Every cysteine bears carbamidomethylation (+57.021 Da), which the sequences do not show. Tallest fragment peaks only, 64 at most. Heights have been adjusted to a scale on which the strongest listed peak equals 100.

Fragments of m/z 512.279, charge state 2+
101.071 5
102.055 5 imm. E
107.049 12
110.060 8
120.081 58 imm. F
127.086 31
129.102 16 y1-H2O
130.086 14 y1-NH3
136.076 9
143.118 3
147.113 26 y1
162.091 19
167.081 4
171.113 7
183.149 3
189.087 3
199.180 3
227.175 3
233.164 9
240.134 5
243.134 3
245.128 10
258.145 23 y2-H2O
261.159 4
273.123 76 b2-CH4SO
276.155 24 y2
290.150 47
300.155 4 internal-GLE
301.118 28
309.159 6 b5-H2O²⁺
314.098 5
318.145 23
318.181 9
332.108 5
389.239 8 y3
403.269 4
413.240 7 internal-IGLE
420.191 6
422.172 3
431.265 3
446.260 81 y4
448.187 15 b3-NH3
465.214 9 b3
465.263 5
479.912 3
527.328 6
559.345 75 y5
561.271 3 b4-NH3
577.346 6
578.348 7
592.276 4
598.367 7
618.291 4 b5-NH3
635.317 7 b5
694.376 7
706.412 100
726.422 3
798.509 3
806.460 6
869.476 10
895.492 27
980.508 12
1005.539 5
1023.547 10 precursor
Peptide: (ac)-M(ox)FKIGLEK
Confidence: 65%
Other candidates: (ac)-M(ox)KFIGLEK, probability 30%
These differ by one swap of neighbours.
Neutral mass: 1022.543 Da

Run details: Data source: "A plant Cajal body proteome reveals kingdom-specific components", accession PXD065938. The biological material was derived from Nicotiana benthamiana. Recorded for this sample: material: leaf nuclear fractions and isolated Cajal bodies; extract: fluorescence-activated sorted nuclei and particles, crosslink reversed; method: label-free, Orbitrap Exploris 480, top20 HCD; pooled peak list. Digestion protease: trypsin. Fragments with a clear isotope pattern were recalculated as singly charged ions.